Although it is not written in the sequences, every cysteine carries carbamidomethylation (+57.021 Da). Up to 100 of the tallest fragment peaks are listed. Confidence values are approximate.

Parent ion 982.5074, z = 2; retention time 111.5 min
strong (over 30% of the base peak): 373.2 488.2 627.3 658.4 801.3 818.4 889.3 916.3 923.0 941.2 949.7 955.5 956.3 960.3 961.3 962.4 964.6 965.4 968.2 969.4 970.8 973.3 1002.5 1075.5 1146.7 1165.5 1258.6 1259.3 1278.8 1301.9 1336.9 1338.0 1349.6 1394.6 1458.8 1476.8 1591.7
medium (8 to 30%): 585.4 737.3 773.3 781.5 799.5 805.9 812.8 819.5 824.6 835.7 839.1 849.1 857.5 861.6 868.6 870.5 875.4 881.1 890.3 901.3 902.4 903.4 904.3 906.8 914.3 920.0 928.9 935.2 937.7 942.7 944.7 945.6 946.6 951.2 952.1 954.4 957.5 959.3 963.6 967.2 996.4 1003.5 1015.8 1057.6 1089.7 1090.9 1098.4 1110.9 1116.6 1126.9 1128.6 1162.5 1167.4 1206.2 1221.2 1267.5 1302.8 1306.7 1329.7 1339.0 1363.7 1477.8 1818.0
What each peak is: {"373.2": "y3", "488.2": "y4", "658.4": "y6", "818.4": "y7", "889.3": "y8", "1002.5": "y9", "1165.5": "y10", "1278.8": "y11", "1349.6": "y12", "799.5": "b8", "1075.5": "b10", "1146.7": "b11", "1306.7": "b12", "1363.7": "b13", "1476.8": "b14", "1591.7": "b15", "1818.0": "b17", "781.5": "b8-18", "1057.6": "b10-18", "1128.6": "b11-18", "973.3": "precursor-18(2+)", "819.5": "y7+i", "890.3": "y8+i", "1003.5": "y9+i", "1477.8": "b14+i"}
Peptide: ATLDTLALYLACGIDPEK (99%)
Molecular formula: C87H142N20O29S | Monoisotopic mass: 1962.9972 Da | Bonds covered: 11 of 17 | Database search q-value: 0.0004 | Protein: Tryptophan--tRNA ligase (trpS, P67589) | Order not shown by the fragments: A1-L6, P16-E17

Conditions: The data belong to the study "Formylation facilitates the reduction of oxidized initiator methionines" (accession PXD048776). The analysed material came from Escherichia coli. Sample details: method: C18 nanoLC, Orbitrap Fusion Lumos, positive mode, DDA CID. For digestion, trypsin was used. Precursors were fragmented using CID. Fragment m/z values are accurate only to about 0.5.